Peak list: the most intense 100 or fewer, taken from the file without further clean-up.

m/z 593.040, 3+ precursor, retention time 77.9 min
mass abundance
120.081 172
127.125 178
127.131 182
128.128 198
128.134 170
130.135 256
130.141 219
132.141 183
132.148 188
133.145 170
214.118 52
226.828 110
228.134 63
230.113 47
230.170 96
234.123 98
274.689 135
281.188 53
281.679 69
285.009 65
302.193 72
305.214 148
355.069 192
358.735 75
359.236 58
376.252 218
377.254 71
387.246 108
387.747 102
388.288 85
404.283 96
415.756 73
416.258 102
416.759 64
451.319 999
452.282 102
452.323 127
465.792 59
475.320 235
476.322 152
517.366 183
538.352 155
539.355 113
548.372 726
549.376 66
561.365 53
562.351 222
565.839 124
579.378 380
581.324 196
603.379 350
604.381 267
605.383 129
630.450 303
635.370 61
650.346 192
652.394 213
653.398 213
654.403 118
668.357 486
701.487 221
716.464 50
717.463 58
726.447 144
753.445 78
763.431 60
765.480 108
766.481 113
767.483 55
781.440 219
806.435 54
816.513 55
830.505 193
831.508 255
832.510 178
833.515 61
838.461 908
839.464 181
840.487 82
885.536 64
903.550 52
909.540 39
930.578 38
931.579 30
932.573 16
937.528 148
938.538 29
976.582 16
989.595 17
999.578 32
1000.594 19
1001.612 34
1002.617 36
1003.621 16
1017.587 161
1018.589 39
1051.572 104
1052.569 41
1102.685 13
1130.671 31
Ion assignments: 451.319: y1 +K[TMTpro], 548.372: y2 +P, 274.689: y2(2+), 404.283: b1 +[TMTpro]-V, 517.366: b2 +L, 630.450: b3 +L, 701.487: b4 +A, 816.513: b5 +N[Deamidated], 903.550: b6 +S, 1017.587: b7 +N, 1130.671: b8 +L, 885.536: b6-H2O, 999.578: b7-H2O, 989.595: a7, 1102.685: a8, 305.214: whole tag, 127.125: tag reporter, 127.131: tag reporter, 128.128: tag reporter, 128.134: tag reporter, 130.135: tag reporter, 130.141: tag reporter, 132.141: tag reporter, 132.148: tag reporter, 133.145: tag reporter, 452.323: y1 isotope, 549.376: y2 isotope, 1018.589: b7 isotope
Sequence: [TMTpro]-VLLAN[Deamidated]SNLVPK[TMTpro]
Confidence in the match: 0.99
Not ruled out: none in contention
Chemical formula: C69[13C]14H143N15[15N]4O22; Share of listed intensity explained: 36%; Bond coverage: 10 of 10

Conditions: Enzyme: trypsin. Instrument: Orbitrap Fusion Lumos.